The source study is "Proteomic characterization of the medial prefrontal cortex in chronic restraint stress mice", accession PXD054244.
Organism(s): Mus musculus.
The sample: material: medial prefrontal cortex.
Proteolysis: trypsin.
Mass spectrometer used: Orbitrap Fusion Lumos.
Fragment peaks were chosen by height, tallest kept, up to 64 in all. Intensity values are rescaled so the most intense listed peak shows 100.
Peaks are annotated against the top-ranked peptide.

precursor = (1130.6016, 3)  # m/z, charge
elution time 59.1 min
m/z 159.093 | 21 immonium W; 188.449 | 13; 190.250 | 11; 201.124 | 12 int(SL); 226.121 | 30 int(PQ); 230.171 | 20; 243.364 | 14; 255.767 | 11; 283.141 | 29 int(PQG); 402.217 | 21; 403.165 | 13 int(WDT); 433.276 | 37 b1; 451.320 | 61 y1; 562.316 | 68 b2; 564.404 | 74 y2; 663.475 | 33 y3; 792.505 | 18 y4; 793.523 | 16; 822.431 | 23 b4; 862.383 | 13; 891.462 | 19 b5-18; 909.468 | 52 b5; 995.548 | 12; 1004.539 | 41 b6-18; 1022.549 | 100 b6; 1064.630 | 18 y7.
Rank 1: [TMTpro]-QEPYSLPQGFMWDTLDLSNAEVLK[TMTpro] - fairly high, 90%
Theoretical neutral mass: 3388.7510 Da
Share of listed intensity explained: 83%
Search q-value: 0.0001
Protein's organism: Mus musculus
Neutral mass: 3388.783 Da
Stretches of unproven order: P3-Y4, P7-L17, S18-A20